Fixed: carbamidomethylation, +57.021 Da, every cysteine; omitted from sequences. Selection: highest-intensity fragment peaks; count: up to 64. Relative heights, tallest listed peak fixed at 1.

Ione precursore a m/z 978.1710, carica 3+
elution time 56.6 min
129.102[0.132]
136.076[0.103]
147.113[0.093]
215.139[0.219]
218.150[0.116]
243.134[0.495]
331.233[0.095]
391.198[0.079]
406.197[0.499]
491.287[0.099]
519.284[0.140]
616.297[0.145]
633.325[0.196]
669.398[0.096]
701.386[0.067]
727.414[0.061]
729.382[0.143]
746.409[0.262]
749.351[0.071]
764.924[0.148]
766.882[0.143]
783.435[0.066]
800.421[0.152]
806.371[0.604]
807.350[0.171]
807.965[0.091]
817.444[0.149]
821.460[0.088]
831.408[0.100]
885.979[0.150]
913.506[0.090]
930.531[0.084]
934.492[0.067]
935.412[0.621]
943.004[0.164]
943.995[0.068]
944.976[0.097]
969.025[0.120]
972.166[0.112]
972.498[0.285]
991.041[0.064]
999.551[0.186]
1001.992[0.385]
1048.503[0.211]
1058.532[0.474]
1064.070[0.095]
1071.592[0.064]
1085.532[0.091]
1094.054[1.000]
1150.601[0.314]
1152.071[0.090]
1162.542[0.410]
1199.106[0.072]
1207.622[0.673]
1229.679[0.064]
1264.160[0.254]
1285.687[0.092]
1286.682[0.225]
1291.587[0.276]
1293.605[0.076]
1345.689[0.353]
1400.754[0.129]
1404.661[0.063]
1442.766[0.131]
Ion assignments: y19++ = 1094.05 | y21++ = 1207.62 | y8 = 935.41 | y7 = 806.37 | b3 = 406.20 | b2 = 243.13 | y18++ = 1058.53 | y10 = 1162.54 | y17++ = 1001.99 | y23++ = 1345.69 | y20++ = 1150.60 | precursor-NH3+++ = 972.50 | y11 = 1291.59 | b6 = 746.41 | y22++ = 1264.16 | a2 = 215.14 | y9 = 1048.50 | b5 = 633.33 | b17++ = 999.55 | b16++ = 943.00 | b7-NH3 = 800.42 | b15++ = 885.98 | b7 = 817.44 | b13++ = 764.92 | b5-NH3 = 616.30 | y13++ = 766.88 | b6-NH3 = 729.38 | b4 = 519.28 | y1-H2O = 129.10 | b12 = 1400.75 | y2 = 218.15 | precursor-H2O+++ = 972.17 | Y immonium = 136.08 | y14++ = 831.41 | a4 = 491.29 | y16++ = 944.98 | y3 = 331.23 | b18++ = 1064.07 | y1 = 147.11 | y19-NH3++ = 1085.53 | b8-NH3 = 913.51 | b14++ = 821.46 | b8 = 930.53 | YLN internal = 391.20 | y21-NH3++ = 1199.11 | y6 = 749.35 | b16-NH3++ = 934.49 | b17-NH3++ = 991.04 | y12 = 1404.66
Candidate: LEYLNLALNNIEKIENLEGCEELAK - 0.99
Monoisotopic mass: 2931.4899 Da | Error: +0.4 ppm | Matched intensity: 88% | Cleavages seen: 20 of 24 | Observed mass: 2931.491 Da | Residues the ladder does not order: L1-E2, N10-I11, C20-E22

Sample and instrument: Experimental condition: run type: standard. The fragmentation method was HCD. These are synthetic peptides, not a digest.